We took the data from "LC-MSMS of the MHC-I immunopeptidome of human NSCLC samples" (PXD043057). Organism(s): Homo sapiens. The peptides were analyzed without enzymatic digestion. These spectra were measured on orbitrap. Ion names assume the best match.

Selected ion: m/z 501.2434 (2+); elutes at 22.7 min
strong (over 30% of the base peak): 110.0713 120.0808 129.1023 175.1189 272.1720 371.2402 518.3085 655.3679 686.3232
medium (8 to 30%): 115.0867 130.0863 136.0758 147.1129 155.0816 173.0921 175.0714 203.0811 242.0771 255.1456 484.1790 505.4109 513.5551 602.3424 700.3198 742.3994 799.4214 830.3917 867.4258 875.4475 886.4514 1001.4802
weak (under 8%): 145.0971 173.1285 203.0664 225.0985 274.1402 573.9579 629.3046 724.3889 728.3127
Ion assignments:
- 518.3085: y4
- 655.3679: y5
- 110.0713: imm. H
- 120.0808: imm. F
- 175.1189: y1
- 272.1720: y2
- 371.2402: y3
- 255.1456: y2-NH3
- 1001.4802: precursor
- 886.4514: y8
- 799.4214: y7
- 242.0771: b3-H2O
- 175.0714: a2
- 742.3994: y6
- 484.1790: b5
- 225.0985: internal SH
- 724.3889: y6-H2O
- 203.0664: b2
Proposed sequence: DSGSHFVPR
Confidence: 99%
Mods: none
Chemical formula: C43H64N14O14
Calculated monoisotopic mass: 1000.4726 Da
Matched intensity: 63%
Protein match: Ataxin-1 (ATXN1, P54253)
Location: 295-303
Taxon: Homo sapiens
Neutral mass: 1000.472 Da
Residues whose order the peaks leave open: none